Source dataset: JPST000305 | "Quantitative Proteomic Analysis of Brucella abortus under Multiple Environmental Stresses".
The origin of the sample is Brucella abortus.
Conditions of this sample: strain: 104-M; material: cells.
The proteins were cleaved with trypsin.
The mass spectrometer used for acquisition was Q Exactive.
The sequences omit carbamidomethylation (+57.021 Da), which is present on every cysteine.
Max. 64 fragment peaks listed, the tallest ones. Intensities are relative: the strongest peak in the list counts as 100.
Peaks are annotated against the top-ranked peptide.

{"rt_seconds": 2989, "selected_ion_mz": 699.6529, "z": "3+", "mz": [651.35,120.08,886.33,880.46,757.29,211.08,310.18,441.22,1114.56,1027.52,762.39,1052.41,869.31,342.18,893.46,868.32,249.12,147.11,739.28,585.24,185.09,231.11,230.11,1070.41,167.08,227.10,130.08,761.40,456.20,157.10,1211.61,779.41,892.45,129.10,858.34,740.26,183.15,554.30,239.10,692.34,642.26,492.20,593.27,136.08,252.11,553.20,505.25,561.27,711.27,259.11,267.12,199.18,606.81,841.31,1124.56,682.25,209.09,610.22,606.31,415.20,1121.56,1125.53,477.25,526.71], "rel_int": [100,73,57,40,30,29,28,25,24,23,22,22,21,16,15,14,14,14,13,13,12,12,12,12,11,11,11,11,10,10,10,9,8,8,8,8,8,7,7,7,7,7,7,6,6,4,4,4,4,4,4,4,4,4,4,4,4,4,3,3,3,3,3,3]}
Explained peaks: immonium F (120.08); y1-H2O+ (129.10); immonium Y (136.08); y1+ (147.11); internal-PS-CO (157.10); internal-PS-H2O (167.08); internal-PS (185.09); internal-EP-H2O (209.09); internal-EP (227.10); internal-TQ (230.11); internal-FT-H2O (231.11); internal-FT (249.12); internal-HN (252.11); y2+ (310.18); y3+ (441.22); b4+ (456.20); b9++ (492.20); internal-PLMY (505.25); b10-H2O++ (526.71); y4+ (554.30); internal-PSFTQ (561.27); b5+ (585.24); y10++ (606.31); y10++ isotope (606.81); b6+ (642.26); y5+ (651.35); b7-H2O+ (739.28); b7-NH3+ (740.26); b7+ (757.29); y6-NH3+ (762.39); y6+ (779.41); b8-H2O+ (868.32); b8-NH3+ (869.31); y7+ (880.46); b8+ (886.33); y8+ (1027.52); b10-H2O+ (1052.41); b10+ (1070.41); y9+ (1114.56); y10+ (1211.61)
Proposed peptides:
1. FGHNEGDEPSFTQPLMYK, 0.99
PTMs: none
Molecular formula: C94H133N23O30S
Share of listed intensity explained: 81%
Cleavages seen: 14 of 17
Species: Brucella abortus